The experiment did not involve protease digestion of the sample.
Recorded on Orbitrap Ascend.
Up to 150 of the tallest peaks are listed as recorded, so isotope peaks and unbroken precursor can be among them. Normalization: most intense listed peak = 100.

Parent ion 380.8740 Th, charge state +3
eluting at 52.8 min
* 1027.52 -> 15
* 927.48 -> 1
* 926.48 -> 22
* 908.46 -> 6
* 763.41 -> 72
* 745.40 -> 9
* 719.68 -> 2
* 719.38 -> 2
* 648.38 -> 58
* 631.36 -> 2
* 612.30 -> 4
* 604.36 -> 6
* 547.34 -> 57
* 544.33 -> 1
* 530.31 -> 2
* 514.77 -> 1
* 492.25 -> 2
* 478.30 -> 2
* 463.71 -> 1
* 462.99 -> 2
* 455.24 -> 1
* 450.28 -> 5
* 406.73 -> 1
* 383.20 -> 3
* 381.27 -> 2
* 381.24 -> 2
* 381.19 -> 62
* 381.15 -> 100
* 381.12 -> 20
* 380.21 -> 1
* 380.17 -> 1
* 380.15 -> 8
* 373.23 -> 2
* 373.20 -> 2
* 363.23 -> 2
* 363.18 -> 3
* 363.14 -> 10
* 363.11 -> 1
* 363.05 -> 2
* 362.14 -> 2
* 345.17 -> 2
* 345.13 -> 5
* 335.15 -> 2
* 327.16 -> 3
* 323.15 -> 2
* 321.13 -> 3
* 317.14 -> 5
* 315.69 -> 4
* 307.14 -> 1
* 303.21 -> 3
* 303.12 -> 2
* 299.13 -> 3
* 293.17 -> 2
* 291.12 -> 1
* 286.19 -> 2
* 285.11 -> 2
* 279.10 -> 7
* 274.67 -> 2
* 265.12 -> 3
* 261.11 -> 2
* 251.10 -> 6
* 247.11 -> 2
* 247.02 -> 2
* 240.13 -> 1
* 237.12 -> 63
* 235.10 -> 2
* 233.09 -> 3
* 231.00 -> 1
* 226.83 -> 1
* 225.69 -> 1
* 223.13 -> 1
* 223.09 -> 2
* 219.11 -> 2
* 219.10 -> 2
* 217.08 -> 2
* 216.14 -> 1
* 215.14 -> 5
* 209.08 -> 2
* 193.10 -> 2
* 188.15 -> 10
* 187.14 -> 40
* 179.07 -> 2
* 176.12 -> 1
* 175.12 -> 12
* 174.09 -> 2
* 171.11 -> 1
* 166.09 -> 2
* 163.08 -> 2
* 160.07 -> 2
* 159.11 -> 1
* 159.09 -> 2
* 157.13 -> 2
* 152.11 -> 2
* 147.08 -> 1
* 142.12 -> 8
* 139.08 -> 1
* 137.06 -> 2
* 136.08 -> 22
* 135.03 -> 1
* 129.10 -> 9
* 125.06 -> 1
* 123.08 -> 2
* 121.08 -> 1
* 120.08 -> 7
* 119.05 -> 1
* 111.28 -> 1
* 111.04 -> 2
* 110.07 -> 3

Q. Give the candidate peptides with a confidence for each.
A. ITYDTPFKR
How sure: very strong
Next best: none

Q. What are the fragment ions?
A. 175.12 y1; 303.21 y2; 450.28 y3; 547.34 y4; 648.38 y5; 763.41 y6; 926.48 y7; 1027.52 y8; 215.14 b2; 286.19 y2-17; 530.31 y4-17; 631.36 y5-17; 315.69 y5-18^2; 745.40 y6-18; 373.20 y6-18^2; 908.46 y7-18; 187.14 a2; 217.08 internal DT; 237.12 internal TY-28; 247.11 internal TY-18; 251.10 internal YD-28; 265.12 internal TY; 279.10 internal YD; 362.14 internal TYD-18; 373.23 internal PFK; 380.15 internal TYD; 120.08 imm. F; 136.08 imm. Y; 121.08 imm. F iso1; 176.12 y1 iso1; 188.15 a2 iso1; 216.14 b2 iso1; 927.48 y7 iso1

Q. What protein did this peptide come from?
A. Galectin-8 (LGALS8, O00214), residues 91 to 99.

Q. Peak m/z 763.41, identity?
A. The ion observed at m/z 763.41 is y6. It represents the last 6 residues (DTPFKR), charge 1+.

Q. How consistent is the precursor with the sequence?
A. +2.3 ppm, based on a calculated m/z of 380.8731.

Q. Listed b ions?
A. b2.